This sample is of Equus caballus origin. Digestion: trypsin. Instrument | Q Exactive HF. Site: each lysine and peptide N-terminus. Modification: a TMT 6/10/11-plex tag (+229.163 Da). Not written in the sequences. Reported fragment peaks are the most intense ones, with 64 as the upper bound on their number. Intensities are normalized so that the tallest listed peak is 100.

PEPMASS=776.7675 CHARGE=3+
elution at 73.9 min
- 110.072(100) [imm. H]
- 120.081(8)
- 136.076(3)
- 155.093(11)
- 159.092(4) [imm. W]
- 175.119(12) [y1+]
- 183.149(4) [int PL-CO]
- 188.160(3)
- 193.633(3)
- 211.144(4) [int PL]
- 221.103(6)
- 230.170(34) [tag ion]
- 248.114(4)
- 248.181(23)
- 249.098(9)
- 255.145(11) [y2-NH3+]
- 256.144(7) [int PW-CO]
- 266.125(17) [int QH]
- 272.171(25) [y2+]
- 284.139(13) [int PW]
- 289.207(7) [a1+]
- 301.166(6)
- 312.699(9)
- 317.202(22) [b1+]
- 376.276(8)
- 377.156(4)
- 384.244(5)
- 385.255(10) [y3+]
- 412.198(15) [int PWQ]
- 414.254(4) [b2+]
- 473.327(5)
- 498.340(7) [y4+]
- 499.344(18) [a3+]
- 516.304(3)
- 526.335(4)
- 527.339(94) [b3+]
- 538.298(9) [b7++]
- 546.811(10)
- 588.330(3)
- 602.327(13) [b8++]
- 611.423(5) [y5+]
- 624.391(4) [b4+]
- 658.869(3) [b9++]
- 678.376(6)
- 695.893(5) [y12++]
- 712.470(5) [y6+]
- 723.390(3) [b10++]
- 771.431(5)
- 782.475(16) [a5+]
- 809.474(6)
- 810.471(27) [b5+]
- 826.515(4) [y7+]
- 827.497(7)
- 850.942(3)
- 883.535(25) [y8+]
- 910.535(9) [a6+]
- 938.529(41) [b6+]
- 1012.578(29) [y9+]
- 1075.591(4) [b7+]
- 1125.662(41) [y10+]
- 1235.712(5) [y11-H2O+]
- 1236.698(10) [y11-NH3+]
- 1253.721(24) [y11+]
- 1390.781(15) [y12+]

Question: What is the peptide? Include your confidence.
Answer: SPLPWQHQLEGNTLIIPR, 99%

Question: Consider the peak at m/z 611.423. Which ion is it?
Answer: You are looking at y5+ at m/z 611.423, which corresponds to the last 5 residues (LIIPR), charge 1+.

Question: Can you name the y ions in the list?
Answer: y1, y2, y3, y4, y5, y6, y7, y8, y9, y10, y11 and y12.